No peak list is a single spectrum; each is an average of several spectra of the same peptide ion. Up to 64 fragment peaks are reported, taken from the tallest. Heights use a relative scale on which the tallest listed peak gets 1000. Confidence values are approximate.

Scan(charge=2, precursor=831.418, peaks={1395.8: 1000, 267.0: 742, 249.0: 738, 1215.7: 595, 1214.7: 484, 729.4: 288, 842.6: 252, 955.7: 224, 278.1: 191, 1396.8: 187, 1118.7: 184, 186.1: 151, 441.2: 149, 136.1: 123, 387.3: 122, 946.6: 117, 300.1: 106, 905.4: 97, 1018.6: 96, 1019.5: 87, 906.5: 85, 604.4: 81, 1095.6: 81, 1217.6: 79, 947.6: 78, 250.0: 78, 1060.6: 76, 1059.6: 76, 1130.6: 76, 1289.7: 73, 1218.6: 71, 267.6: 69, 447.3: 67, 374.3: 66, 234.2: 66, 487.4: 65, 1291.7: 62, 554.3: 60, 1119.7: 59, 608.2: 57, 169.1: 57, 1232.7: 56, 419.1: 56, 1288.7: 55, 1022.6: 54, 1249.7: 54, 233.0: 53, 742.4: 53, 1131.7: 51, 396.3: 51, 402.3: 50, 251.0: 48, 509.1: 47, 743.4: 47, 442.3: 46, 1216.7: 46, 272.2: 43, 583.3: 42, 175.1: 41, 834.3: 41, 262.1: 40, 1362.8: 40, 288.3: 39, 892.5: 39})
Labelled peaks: 175.1 = y1, 387.3 = y3, 1118.7 = y9, 1215.7 = y10, 1362.8 = y11, 186.1 = b2, 300.1 = b3, 447.3 = b4, 169.1 = b2-NH3, 136.1 = Imm-Y, 1119.7 = y9 iso1, 1216.7 = y10 iso1
Best hit: GQNFPVLYN[+0.9840]QLPDR
Confidence: 99%
Chemical formula: C75H112N20O23
Explained intensity: 19%
Bond coverage: 6 of 13
Protein match: Cyclic di-GMP-binding protein (bcsB, P37652)
Species: Escherichia coli

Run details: Derived from Escherichia coli. The method of fragmentation was HCD. Low-resolution MS/MS; allow 0.5 m/z on fragment masses.